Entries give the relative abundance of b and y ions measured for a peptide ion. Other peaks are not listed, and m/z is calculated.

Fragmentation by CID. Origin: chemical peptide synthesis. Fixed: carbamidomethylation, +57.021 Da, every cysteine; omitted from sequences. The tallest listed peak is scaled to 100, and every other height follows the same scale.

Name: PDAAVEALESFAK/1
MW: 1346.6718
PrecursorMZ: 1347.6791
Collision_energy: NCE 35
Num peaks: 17
452.250 6 y4
454.230 5 b5
581.293 11 y5
583.272 10 b6
654.309 19 b7
694.377 16 y6
765.414 31 y7
767.393 20 b8
894.457 20 y8
896.436 30 b9
983.468 32 b10
993.525 8 y9
1064.562 6 y10
1130.536 7 b11
1135.599 100 y11
1201.573 16 b12
1250.626 5 y12

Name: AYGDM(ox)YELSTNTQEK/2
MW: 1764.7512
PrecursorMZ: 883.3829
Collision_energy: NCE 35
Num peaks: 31
276.155 2 y2
292.129 1 b3
404.196 5 y7^2+
404.214 5 y3
407.156 9 b4
460.738 2 y8^2+
505.262 15 y4
525.259 1 y9^2+
554.192 10 b5
619.305 18 y5
680.308 5 y11^2+
717.255 10 b6
720.352 37 y6
737.822 8 y12^2+
766.333 14 y13^2+
807.384 100 y7
846.297 28 b7
847.864 32 y14^2+
920.468 66 y8
959.382 28 b8
1046.414 6 b9
1049.511 35 y9
1147.461 3 b10
1212.574 34 y10
1261.504 5 b11
1359.610 14 y11
1362.552 1 b12
1474.637 4 y12
1490.610 5 b13
1531.658 6 y13
1619.653 7 b14

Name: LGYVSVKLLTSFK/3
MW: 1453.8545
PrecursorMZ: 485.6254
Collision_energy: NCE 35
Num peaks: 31
147.113 1 y1
171.113 4 b2
191.110 1 y3^2+
241.634 1 y4^2+
294.181 1 y2
298.176 1 y5^2+
334.176 2 b3
354.718 1 y6^2+
374.224 1 b7^2+
381.213 1 y3
418.766 2 y7^2+
430.766 1 b8^2+
433.245 1 b4
468.300 9 y8^2+
482.261 1 y4
511.816 15 y9^2+
520.277 8 b5
561.350 12 y10^2+
581.348 1 b11^2+
595.345 2 y5
619.345 1 b6
642.882 59 y11^2+
654.882 1 b12^2+
671.392 100 y12^2+
708.429 3 y6
747.440 1 b7
836.524 1 y7
860.524 1 b8
973.608 1 b9
1022.624 1 y9
1161.688 1 b11

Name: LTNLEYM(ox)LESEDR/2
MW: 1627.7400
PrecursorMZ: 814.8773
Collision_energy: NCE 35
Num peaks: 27
290.146 8 y2
329.182 8 b3
419.188 6 y3
442.266 10 b4
448.195 1 y7^2+
506.221 51 y4
529.727 1 y8^2+
571.309 16 b5
594.248 1 y9^2+
635.263 29 y5
650.790 2 y10^2+
707.811 31 y11^2+
734.372 8 b6
748.347 31 y6
758.335 8 y12^2+
881.407 9 b7
895.383 37 y7
994.491 15 b8
1058.446 100 y8
1123.534 25 b9
1187.489 68 y9
1210.566 4 b10
1300.573 17 y10
1339.609 4 b11
1414.615 9 y11
1454.635 4 b12
1515.663 1 y12

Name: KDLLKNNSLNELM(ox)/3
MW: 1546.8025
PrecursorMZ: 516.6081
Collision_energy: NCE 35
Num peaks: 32
166.053 16 y1
179.110 1 b3^2+
244.129 1 b2
279.137 6 y2
299.700 1 b5^2+
356.721 1 b6^2+
357.213 2 b3
408.180 1 y3
413.743 1 b7^2+
457.259 1 b8^2+
470.297 4 b4
513.801 1 b9^2+
522.223 1 y4
570.822 3 b10^2+
596.306 1 y10^2+
598.392 1 b5
635.307 14 y5
635.344 14 b11^2+
652.848 1 y11^2+
691.886 100 b12^2+
710.361 2 y12^2+
712.435 1 b6
722.339 1 y6
826.478 1 b7
836.382 1 y7
913.510 3 b8
950.425 1 y8
1026.594 1 b9
1078.520 1 y9
1140.637 1 b10
1191.604 1 y10
1269.680 1 b11

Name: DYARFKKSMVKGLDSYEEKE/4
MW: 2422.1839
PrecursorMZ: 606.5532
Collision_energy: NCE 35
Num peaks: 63
203.103 1 y3^2+
261.138 6 b6^3+
276.155 10 y2
279.098 7 b2
327.156 2 b5^2+
349.156 5 y5^2+
350.135 2 b3
376.527 3 b9^3+
391.203 5 b6^2+
392.672 2 y6^2+
405.198 19 y3
409.550 2 b10^3+
432.882 3 y11^3+
450.185 4 y7^2+
452.248 10 b11^3+
455.251 40 b7^2+
498.767 10 b8^2+
505.573 5 y13^3+
506.236 11 b4
506.727 11 y8^2+
508.950 22 b13^3+
534.241 28 y4
535.238 13 y9^2+
547.292 73 b14^3+
548.271 38 y14^3+
564.287 16 b9^2+
576.303 10 b15^3+
599.285 13 y10^2+
613.821 7 b10^2+
639.992 5 y16^3+
653.304 15 b5
673.672 61 b17^3+
677.869 42 b11^2+
697.304 21 y5
706.379 17 b12^2+
714.340 15 y12^2+
715.705 36 y18^3+
716.686 100 b18^3+
757.856 65 y13^2+
759.384 56 b19^3+
762.921 22 b13^2+
781.399 51 b6
784.336 37 y6
820.435 19 b14^2+
821.903 19 y14^2+
863.951 6 b15^2+
899.363 18 y7
909.494 5 b7
945.483 16 b16^2+
959.485 1 y16^2+
996.526 1 b8
1012.447 5 y8
1037.536 1 y17^2+
1069.468 8 y9
1074.525 38 b18^2+
1127.567 1 b9
1197.563 1 y10
1226.635 1 b10
1296.632 1 y11
1354.730 1 b11
1427.672 1 y12
1524.836 1 b13
1642.799 1 y14

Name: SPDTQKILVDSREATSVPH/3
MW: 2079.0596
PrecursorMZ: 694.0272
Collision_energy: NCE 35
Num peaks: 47
220.119 1 y4^2+
253.130 24 y2
300.119 2 b3
306.161 1 y6^2+
329.164 1 b6^2+
352.198 1 y3
385.706 1 b7^2+
401.167 1 b4
439.230 1 y4
442.248 1 b8^2+
448.733 1 y8^2+
492.249 72 y9^2+
529.225 3 b5
540.278 1 y5
549.762 3 y10^2+
599.297 3 y11^2+
611.315 2 y6
655.839 9 y12^2+
657.320 4 b6
670.862 3 b12^2+
712.381 6 y13^2+
735.383 3 b13^2+
740.357 1 y7
770.404 8 b7
770.902 8 b14^2+
776.428 8 y14^2+
821.426 7 b15^2+
840.457 4 y15^2+
864.942 21 b16^2+
883.488 6 b8
890.981 15 y16^2+
896.458 12 y8
914.476 100 b17^2+
948.495 7 y17^2+
963.002 14 b18^2+
982.557 4 b9
983.490 3 y9
1097.584 29 b10
1098.517 14 y10
1184.616 1 b11
1197.586 1 y11
1310.670 1 y12
1340.717 1 b12
1423.754 1 y13
1469.759 1 b13
1540.797 1 b14
1728.876 1 b16

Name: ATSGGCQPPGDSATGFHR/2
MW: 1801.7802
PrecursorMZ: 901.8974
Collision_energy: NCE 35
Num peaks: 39
312.178 2 y2
317.146 1 b4
374.167 1 b5
459.246 1 y3
474.220 1 y9^2+
516.268 7 y4
522.747 1 y10^2+
534.198 1 b6
571.273 9 y11^2+
617.315 5 y5
635.302 1 y12^2+
662.256 9 b7
688.353 2 y6
715.318 1 y13^2+
743.828 2 y14^2+
759.309 2 b8
772.339 5 y15^2+
775.385 24 y7
814.842 1 b17^2+
815.855 10 y16^2+
856.362 2 b9
866.379 2 y17^2+
890.411 1 y8
913.383 1 b10
947.433 4 y9
1028.410 10 b11
1044.486 13 y10
1115.442 1 b12
1141.538 100 y11
1186.479 2 b13
1269.597 5 y12
1287.527 2 b14
1344.548 1 b15
1429.628 1 y13
1486.649 1 y14
1491.617 2 b16
1543.671 1 y15
1628.676 4 b17
1630.703 1 y16